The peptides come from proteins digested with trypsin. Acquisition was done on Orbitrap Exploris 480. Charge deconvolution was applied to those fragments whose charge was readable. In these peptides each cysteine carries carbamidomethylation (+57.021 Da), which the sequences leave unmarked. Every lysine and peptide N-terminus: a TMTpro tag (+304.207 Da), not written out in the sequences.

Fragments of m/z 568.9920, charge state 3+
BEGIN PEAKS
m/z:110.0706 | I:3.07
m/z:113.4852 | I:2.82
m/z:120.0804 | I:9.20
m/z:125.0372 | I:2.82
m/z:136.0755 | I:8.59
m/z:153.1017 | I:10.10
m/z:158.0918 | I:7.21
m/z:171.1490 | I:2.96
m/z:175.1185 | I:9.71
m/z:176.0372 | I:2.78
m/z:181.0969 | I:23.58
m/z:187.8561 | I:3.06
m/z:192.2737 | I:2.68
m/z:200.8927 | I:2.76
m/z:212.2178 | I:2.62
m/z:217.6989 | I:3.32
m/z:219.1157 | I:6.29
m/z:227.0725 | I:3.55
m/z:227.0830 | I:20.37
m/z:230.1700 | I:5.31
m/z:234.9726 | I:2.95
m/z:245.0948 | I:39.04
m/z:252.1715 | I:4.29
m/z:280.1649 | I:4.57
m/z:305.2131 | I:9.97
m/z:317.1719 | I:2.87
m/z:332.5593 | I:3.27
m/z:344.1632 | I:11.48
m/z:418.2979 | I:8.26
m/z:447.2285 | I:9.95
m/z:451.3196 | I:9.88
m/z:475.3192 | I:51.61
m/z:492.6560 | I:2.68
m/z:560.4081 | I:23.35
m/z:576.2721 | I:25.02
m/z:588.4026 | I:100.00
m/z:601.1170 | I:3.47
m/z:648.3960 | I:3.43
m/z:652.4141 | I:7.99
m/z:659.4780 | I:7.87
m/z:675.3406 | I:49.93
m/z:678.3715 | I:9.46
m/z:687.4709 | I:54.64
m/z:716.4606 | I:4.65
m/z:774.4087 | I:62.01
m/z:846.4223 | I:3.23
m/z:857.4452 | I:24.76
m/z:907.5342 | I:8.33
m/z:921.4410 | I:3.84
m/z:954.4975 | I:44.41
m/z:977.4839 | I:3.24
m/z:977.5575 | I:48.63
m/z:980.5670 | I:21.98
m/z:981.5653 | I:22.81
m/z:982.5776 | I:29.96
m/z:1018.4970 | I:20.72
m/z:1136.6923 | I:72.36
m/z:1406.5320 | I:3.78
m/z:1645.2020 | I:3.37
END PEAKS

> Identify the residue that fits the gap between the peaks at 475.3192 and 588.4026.
With a residue mass of 113.0841, leucine or isoleucine (L/I) matches the gap of 113.0834.

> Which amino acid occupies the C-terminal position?
Arginine [R].

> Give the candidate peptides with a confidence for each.
1. LGLVPM[+15.9949]VVEQSGR [confident, 98%]

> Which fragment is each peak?
158.0918 = y1-NH3, 175.1185 = y1, 245.0948 = int(PM[+15.9949]), 305.2131 = intact tag, 344.1632 = int(VPM[+15.9949]), 418.2979 = b1, 447.2285 = y4, 475.3192 = b2, 560.4081 = a3, 576.2721 = y5, 588.4026 = b3, 659.4780 = a4, 675.3406 = y6, 687.4709 = b4, 774.4087 = y7, 857.4452 = y8-CH4SO, 921.4410 = y8, 954.4975 = y9-CH4SO, 1018.4970 = y9